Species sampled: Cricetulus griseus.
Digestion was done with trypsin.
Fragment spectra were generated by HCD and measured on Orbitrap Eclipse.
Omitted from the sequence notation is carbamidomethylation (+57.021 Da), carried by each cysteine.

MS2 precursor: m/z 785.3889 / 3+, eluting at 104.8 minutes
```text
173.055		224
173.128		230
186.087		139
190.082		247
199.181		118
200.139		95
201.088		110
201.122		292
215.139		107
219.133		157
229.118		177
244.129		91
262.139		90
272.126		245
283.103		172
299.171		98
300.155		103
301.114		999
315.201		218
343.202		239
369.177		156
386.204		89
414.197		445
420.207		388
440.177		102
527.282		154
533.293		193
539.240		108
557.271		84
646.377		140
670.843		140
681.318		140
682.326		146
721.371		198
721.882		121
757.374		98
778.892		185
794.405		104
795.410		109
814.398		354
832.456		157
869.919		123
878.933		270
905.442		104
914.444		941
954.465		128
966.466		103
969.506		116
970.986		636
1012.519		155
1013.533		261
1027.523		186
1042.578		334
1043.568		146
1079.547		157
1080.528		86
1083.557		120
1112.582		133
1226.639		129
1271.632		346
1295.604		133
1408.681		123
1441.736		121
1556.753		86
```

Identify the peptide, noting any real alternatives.
DGQILAEADGLSTNHWLIGTDK
ID confidence: secure, 99%

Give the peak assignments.
173.055	b2
173.128	internal-LS-28
186.087	internal-GQ
201.088	internal-AE
201.122	internal-LS
244.129	y2-18
262.139	y2
272.126	internal-AEA
283.103	b3-18
299.171	internal-GQI
301.114	b3
386.204	a4
414.197	b4
420.207	y4
527.282	b5
533.293	y5
646.377	y6
721.371	y13(2+)
778.892	y14(2+)
814.398	y15(2+)
832.456	y7
869.919	y16-18(2+)
878.933	y16(2+)
905.442	y17-18(2+)
914.444	y17(2+)
969.506	y8
970.986	y18(2+)
1027.523	y19(2+)
1083.557	y9
1441.736	y13
1556.753	y14

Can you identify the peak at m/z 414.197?
m/z: 414.197 | Ion: b4 | Description: the first 4 residues (DGQI), charge 1+

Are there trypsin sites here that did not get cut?
No site was missed.

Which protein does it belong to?
N-acetyl-D-glucosamine kinase (Nagk, A0A8C2L9W5), residues 23 to 44.

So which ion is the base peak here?
The peak at m/z 301.114 comes from b3, that is, the first 3 residues (DGQ), charge 1+.